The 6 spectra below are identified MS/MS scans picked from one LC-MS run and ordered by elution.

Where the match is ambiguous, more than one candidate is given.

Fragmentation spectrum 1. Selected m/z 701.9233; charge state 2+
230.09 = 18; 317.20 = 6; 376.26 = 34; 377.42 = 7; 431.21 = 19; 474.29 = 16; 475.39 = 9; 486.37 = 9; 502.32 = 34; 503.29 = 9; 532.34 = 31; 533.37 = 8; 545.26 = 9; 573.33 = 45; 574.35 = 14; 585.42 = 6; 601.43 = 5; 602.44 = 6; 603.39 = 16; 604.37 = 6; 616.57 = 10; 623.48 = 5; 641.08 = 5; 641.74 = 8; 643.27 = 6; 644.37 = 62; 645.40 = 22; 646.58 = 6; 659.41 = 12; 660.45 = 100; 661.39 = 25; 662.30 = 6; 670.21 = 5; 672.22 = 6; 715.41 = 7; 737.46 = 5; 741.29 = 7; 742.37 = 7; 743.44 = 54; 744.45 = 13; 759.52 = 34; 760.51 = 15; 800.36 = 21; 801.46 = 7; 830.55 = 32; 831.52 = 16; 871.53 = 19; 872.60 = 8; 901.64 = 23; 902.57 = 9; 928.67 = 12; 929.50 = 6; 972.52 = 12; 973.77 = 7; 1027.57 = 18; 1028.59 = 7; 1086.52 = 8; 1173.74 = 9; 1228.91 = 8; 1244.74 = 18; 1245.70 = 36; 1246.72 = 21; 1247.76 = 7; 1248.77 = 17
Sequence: (tmt)-SNAAAVGAGVK(tmt)
Est. probability: 99%
Chemical formula: C55[13C]8H109N15[15N]2O18
Interpreted peaks: 317.20: b1, 376.26: y1, 377.42: y1 iso1, 431.21: b2, 474.29: a3, 475.39: y2, 502.32: b3, 503.29: b3 iso1, 532.34: y3, 533.37: y3 iso1, 545.26: a4, 573.33: b4, 574.35: b4 iso1, 585.42: y4-H2O, 603.39: y4, 604.37: y4 iso1, 644.37: b5, 645.40: b5 iso1, 660.45: y5, 661.39: y5 iso1, 715.41: a6, 743.44: b6, 744.45: b6 iso1, 759.52: y6, 760.51: y6 iso1, 800.36: b7, 801.46: b7 iso1, 830.55: y7, 831.52: y7 iso1, 871.53: b8, 872.60: b8 iso1, 901.64: y8, 902.57: y8 iso1, 972.52: y9, 1027.57: b10, 1028.59: b10 iso1, 1086.52: y10

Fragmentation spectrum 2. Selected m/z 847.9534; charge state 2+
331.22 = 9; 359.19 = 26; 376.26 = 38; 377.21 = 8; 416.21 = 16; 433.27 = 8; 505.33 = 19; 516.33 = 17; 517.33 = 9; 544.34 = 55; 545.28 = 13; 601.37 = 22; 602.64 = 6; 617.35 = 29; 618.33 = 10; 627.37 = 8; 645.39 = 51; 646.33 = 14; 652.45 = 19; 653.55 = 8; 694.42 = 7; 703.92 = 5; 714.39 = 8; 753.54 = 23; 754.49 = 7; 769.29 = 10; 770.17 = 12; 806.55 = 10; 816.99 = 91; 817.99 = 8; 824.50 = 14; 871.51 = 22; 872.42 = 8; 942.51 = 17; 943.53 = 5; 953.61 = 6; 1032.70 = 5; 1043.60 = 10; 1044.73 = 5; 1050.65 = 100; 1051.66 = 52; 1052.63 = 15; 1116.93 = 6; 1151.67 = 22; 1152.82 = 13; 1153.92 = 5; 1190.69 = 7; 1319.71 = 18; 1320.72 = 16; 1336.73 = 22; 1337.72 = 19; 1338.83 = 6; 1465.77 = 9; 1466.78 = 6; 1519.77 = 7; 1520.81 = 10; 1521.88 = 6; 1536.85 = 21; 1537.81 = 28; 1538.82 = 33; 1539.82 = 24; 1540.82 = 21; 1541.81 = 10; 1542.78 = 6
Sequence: (tmt)-EGQTPEATFEK(tmt)
Est. probability: 99%
Chemical formula: C69[13C]8H121N15[15N]2O25
Interpreted peaks: 331.22: a1, 359.19: b1, 376.26: y1, 377.21: y1 iso1, 416.21: b2, 505.33: y2, 516.33: a3, 544.34: b3, 545.28: b3 iso1, 617.35: a4, 627.37: b4-H2O, 645.39: b4, 646.33: b4 iso1, 652.45: y3, 653.55: y3 iso1, 714.39: a5, 753.54: y4, 754.49: y4 iso1, 806.55: y5-H2O, 824.50: y5, 871.51: b6, 872.42: b6 iso1, 942.51: b7, 943.53: b7 iso1, 953.61: y6, 1032.70: y7-H2O, 1043.60: b8, 1044.73: b8 iso1, 1050.65: y7, 1051.66: y7 iso1, 1151.67: y8, 1152.82: y8 iso1, 1190.69: b9, 1319.71: b10, 1320.72: b10 iso1, 1336.73: y10, 1337.72: y10 iso1

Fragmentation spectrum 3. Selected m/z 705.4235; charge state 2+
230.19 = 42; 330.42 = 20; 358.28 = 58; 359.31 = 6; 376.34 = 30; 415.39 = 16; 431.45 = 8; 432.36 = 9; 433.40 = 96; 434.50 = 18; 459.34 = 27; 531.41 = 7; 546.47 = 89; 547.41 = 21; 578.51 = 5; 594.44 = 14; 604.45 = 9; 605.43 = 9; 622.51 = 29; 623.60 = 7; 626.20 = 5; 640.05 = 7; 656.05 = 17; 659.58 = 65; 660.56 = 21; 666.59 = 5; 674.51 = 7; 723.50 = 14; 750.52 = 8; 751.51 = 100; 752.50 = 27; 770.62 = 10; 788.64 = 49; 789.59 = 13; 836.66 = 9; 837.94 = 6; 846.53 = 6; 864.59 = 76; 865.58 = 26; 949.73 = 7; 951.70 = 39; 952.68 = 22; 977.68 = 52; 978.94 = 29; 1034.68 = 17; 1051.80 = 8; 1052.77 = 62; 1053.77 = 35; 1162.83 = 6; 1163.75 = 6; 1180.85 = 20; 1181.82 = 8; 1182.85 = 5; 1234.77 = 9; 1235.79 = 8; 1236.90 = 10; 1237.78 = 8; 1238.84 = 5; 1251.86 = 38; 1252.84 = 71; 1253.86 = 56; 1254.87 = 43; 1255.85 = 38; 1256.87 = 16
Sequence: (tmt)-QTYEIIGK(tmt)
Est. probability: 99%
Chemical formula: C59[13C]8H110N12[15N]2O18
Interpreted peaks: 330.42: a1 or y4++, 358.28: b1, 376.34: y1, 415.39: y2-H2O, 431.45: a2, 433.40: y2, 434.50: y2 iso1, 459.34: b2, 546.47: y3, 547.41: y3 iso1, 594.44: a3, 604.45: b3-H2O, 622.51: b3, 623.60: b3 iso1, 659.58: y4, 660.56: y4 iso1, 723.50: a4, 751.51: b4, 752.50: b4 iso1, 770.62: y5-H2O, 788.64: y5, 789.59: y5 iso1, 846.53: b5-H2O, 864.59: b5, 865.58: b5 iso1, 949.73: a6, 951.70: y6, 952.68: y6 iso1, 977.68: b6, 1034.68: b7, 1052.77: y7, 1053.77: y7 iso1

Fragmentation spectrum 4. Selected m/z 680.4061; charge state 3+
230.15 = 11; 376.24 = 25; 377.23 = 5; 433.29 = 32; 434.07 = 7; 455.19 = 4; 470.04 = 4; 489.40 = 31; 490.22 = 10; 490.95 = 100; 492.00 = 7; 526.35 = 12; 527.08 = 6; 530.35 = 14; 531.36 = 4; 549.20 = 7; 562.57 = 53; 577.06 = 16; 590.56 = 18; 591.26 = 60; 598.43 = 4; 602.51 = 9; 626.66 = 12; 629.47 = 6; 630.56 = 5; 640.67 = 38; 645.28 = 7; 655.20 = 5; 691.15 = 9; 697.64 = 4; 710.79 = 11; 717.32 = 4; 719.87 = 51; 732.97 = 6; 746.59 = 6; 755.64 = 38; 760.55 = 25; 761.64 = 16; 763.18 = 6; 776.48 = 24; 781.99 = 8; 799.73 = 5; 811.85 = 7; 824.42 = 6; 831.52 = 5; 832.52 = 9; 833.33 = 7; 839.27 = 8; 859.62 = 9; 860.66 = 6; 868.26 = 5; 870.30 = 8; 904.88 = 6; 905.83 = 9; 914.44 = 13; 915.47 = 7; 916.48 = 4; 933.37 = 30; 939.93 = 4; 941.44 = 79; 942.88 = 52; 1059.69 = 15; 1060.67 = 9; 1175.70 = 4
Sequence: (tmt)-YK(tmt)DDAEVTGILK(tmt)
Est. probability: 99%
Chemical formula: C84[13C]12H158N17[15N]3O27
Interpreted peaks: 376.24: y1, 377.23: y1 iso1, 433.29: b3++, 489.40: y2, 490.22: y2 iso1, 490.95: b4++, 526.35: b5++, 530.35: y8++, 591.26: b6++, 602.51: y3, 640.67: b7++, 691.15: b8++, 710.79: b9-H2O++ or b9-NH3++, 719.87: b9++, 760.55: y5, 761.64: y5 iso1, 832.52: b11++, 859.62: y6, 860.66: y6 iso1, 1059.69: y8, 1060.67: y8 iso1

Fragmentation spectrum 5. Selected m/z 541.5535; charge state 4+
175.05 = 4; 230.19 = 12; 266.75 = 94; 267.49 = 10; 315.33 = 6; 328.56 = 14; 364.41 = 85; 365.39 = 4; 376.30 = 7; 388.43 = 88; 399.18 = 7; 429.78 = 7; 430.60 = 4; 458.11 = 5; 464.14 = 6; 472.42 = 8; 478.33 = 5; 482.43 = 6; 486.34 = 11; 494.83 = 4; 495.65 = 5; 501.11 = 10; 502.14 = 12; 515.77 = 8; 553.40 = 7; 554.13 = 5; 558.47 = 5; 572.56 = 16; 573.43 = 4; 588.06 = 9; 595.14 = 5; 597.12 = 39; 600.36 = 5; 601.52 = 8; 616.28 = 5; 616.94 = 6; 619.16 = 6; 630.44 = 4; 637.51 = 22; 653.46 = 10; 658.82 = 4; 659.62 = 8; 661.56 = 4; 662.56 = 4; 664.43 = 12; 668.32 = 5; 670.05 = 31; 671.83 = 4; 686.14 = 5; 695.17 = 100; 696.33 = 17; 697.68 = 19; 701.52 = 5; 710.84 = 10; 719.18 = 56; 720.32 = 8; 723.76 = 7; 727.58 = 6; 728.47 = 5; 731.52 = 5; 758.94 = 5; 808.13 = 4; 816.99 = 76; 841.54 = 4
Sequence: (tmt)-RLLDMLSGTGDGADK(tmt)R
Est. probability: 99%
Chemical formula: C85[13C]8H161N25[15N]2O29S
Interpreted peaks: 175.05: y1, 266.75: y2++, 364.41: b4++, 388.43: y5++, 486.34: b6++, 553.40: y9++, 558.47: b8++, 597.12: y10++, 637.51: b10++, 653.46: y11++, 695.17: b11++, 719.18: y12++, 727.58: b4, 758.94: b13++

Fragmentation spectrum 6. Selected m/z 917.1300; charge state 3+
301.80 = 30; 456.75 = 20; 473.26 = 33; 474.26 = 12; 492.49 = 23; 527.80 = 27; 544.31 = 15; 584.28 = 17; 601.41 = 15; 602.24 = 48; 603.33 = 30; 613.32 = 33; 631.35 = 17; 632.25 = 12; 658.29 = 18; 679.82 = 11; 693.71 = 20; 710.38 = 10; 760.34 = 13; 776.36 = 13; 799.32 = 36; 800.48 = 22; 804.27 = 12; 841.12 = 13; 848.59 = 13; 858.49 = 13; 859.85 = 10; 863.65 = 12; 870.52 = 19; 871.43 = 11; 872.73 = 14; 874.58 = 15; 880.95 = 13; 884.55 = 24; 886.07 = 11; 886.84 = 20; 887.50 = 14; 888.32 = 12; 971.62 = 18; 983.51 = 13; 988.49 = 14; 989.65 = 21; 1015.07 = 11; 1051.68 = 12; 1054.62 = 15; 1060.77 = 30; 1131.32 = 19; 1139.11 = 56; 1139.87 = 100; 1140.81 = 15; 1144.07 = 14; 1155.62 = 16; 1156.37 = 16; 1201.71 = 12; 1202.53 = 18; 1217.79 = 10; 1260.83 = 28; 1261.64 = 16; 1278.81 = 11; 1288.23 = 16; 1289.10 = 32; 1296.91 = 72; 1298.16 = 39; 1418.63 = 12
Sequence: (tmt)-AGDASPAIAAFLASC(cam)ETAVDAEARR
Est. probability: 90%
Chemical formula: C113[13C]4H190N33[15N]O40S
Interpreted peaks: 301.80: y5++, 473.26: b3, 474.26: b3 iso1, 544.31: b4, 584.28: y5-H2O, 602.24: y5, 613.32: y17+++ or b5-H2O, 631.35: b5, 658.29: b12++, 693.71: b13++, 710.38: b6-H2O, 799.32: b7, 800.48: b7 iso1, 848.59: y15++, 887.50: y8, 983.51: b9, 988.49: y9, 1054.62: b10, 1139.11: y22++, 1201.71: b11, 1288.23: b24++

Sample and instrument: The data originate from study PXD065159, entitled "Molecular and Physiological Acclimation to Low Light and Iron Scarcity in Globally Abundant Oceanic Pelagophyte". Sample origin: Pelagomonas calceolata. Experimental condition: strain: CCMP1756; material: cells; medium: Aquil synthetic seawater; mixed conditions: iron replete, deplete and resupply at high and low light, day and night, plus pooled reference; fraction: 10. Proteins were subjected to digestion with trypsin. The fragmentation method was CID, and the measurements were made on LTQ Orbitrap Velos. Fragment m/z values are accurate only to about 0.5.